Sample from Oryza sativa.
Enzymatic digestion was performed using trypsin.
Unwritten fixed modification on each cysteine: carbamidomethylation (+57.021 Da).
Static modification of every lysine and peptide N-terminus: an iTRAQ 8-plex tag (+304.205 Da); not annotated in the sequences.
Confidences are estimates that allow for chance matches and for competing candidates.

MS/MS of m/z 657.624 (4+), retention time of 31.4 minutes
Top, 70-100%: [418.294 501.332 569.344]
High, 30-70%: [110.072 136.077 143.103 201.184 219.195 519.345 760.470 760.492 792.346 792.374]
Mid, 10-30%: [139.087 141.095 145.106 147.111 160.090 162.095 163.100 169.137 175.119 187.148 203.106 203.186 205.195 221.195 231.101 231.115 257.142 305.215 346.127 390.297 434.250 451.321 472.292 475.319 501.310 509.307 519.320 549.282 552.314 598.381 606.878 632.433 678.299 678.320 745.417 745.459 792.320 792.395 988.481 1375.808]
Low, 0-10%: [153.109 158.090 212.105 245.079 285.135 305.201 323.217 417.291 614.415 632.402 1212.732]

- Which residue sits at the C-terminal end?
  Arginine, symbol R.

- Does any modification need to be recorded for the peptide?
  No modification to report.

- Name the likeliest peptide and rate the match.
  LTLQFTEDYPNKPPTVR
Est. probability: 0.99
Not ruled out: n/a

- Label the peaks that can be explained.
  569.344: y5 | 501.332: y6++ | 418.294: b1 | 519.345: b2 | 136.077: imm Y | 760.492: b4 | 632.433: b3 | 175.119: y1 | 305.215: whole tag | 472.292: y4 | 606.878: y8++ | 1375.808: y9 | 346.127: int(TED) | 552.314: y5-NH3 | 390.297: a1 | 614.415: b3-H2O | 1212.732: y8 | 158.090: y1-NH3

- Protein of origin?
  E2 ubiquitin-conjugating enzyme (OJ1641_C04.122-1, B9FVP1), residues 55 to 71; the same sequence is also encoded elsewhere (other genes: 2).